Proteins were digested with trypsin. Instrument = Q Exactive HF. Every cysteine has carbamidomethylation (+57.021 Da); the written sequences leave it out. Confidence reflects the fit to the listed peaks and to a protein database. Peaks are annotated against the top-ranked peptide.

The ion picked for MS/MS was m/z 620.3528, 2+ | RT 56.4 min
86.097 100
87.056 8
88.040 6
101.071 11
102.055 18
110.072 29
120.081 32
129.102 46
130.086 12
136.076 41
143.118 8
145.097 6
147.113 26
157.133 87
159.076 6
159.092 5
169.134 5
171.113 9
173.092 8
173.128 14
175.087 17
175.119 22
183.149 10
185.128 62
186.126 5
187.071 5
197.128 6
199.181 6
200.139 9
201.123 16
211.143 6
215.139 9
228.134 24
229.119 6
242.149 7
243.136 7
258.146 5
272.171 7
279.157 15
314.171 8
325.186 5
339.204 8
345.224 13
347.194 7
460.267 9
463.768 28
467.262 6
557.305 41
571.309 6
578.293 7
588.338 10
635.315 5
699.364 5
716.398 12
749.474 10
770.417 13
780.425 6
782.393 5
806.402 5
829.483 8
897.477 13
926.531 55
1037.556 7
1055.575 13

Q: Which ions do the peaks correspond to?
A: 86.097 [immonium L/I], 157.133 [a2], 185.128 [b2], 926.531 [y8], 129.102 [y1-H2O], 463.768 [y8(2+)], 147.113 [y1], 102.055 [immonium E], 1055.575 [y9], 130.086 [y1-NH3], 716.398 [y6], 101.071 [immonium Q], 183.149 [internal PL-CO], 588.338 [y5], 215.139 [internal IE-CO], 829.483 [y7], 314.171 [b3], 339.204 [internal PLQ], 347.194 [y3], 243.136 [internal IE], 242.149 [internal LQ], 1037.556 [y9-H2O], 211.143 [internal PL], 571.309 [y5-NH3], 467.262 [internal PLQQ], 780.425 [b7], 699.364 [y6-NH3], 258.146 [y2-H2O]

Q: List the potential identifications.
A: AIEPLQQLAEK
How sure: 99%

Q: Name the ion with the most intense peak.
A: The m/z 86.097 peak is immonium L/I, meaning the immonium ion of leucine or isoleucine.